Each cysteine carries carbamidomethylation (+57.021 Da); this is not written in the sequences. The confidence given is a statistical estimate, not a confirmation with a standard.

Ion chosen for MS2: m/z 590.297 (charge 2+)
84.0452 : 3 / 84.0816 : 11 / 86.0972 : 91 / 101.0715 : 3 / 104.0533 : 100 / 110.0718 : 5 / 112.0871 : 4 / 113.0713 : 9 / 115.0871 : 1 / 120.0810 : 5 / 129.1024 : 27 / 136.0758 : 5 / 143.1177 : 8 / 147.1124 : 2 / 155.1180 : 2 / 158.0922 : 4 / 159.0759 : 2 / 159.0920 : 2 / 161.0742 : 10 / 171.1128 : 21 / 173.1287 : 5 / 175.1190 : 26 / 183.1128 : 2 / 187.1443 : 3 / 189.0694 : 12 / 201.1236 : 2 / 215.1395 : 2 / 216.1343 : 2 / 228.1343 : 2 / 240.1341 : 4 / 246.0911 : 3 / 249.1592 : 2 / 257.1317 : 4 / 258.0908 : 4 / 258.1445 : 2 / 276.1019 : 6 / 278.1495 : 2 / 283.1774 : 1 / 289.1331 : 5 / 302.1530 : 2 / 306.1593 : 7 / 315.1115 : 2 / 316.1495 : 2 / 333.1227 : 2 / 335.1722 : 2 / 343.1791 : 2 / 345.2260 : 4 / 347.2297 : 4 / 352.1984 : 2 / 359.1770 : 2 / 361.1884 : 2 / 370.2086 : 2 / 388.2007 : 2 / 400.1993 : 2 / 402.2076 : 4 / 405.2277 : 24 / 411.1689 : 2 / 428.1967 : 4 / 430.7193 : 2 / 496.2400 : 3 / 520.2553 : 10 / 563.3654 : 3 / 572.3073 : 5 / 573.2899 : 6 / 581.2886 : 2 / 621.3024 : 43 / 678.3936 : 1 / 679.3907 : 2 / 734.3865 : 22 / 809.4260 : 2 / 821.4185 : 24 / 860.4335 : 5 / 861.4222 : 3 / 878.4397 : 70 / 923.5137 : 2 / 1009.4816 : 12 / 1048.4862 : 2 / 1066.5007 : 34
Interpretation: LGMGSITDVMR [99%]
Formula: C48H86N14O16S2 | Theoretical neutral mass: 1178.5788 Da | Explained intensity: 81% | Protein match: FKBP-type peptidyl-prolyl isomerase, trigger factor family (MXAN_1178, Q1DD35)
Fragment ions:
86.0972: Imm-L/I
104.0533: Imm-M
112.0871: Imm-R-NH3
143.1177: a2
158.0922: y1-NH3
161.0742: internal GM-CO
171.1128: b2
173.1287: internal SI-CO
175.1190: y1
183.1128: internal SI-H2O
187.1443: internal IT-CO
189.0694: internal GM
201.1236: internal SI
215.1395: internal IT
240.1341: internal GSI-H2O
246.0911: internal GMG
258.0908: internal MGS-H2O
258.1445: internal GSI
276.1019: internal MGS
289.1331: y2-NH3
302.1530: b3
306.1593: y2
316.1495: internal TDV
333.1227: internal GMGS
359.1770: b4
388.2007: y3-NH3
402.2076: y7-H2O++
405.2277: y3
428.1967: b5-H2O
430.7193: y8-H2O++
496.2400: y9-H2O++
520.2553: y4
581.2886: precursor-H2O++
621.3024: y5
734.3865: y6
821.4185: y7
860.4335: y8-H2O
878.4397: y8
1009.4816: y9
1048.4862: y10-H2O
1066.5007: y10

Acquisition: Taxon: Myxococcus xanthus DK 1622. The sample: strain: DK1622 derivative. The peptides result from digestion with trypsin. What were the spectra measured on? Q Exactive.